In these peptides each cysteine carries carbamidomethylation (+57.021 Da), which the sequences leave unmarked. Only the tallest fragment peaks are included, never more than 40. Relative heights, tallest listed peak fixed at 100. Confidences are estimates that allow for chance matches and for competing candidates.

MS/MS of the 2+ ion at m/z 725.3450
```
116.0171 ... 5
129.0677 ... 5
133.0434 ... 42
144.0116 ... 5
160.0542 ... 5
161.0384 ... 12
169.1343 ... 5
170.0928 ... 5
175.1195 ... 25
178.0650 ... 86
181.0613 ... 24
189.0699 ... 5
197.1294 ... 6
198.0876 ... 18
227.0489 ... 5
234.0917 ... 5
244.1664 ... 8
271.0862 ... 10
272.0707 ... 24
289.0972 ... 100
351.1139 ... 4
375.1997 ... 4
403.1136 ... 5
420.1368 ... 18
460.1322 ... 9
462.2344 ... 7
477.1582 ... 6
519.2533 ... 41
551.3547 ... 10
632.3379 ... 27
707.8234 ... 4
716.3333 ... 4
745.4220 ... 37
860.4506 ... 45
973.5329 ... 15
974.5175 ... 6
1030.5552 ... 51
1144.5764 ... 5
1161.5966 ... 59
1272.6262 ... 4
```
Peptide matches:
* CQMGLDLLGSAER, firm
PTMs: only the fixed ones
Intensity explained: 71%
Cleavages seen: 10 of 12
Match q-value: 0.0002
Taxon: Salmo salar
Measured neutral mass: 1448.675 Da
Residues whose order the peaks leave open: C1-Q2, A11-E12
Peaks accounted for: 175.1195 y1, 375.1997 y3, 462.2344 y4, 519.2533 y5, 632.3379 y6, 745.4220 y7, 860.4506 y8, 973.5329 y9, 1030.5552 y10, 1161.5966 y11, 289.0972 b2, 420.1368 b3, 477.1582 b4, 1144.5764 y11-NH3, 1272.6262 y12-NH3, 271.0862 b2-H2O, 272.0707 b2-NH3, 403.1136 b3-NH3, 460.1322 b4-NH3, 133.0434 a1, 189.0699 int(MG)

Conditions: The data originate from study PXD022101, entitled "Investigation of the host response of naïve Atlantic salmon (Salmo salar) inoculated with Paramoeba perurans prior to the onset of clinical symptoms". Sample origin: Salmo salar. Sample conditions: material: blood serum. The protein sample was treated with trypsin for digestion. The fragmentation method was HCD, and the measurements were made on Q Exactive.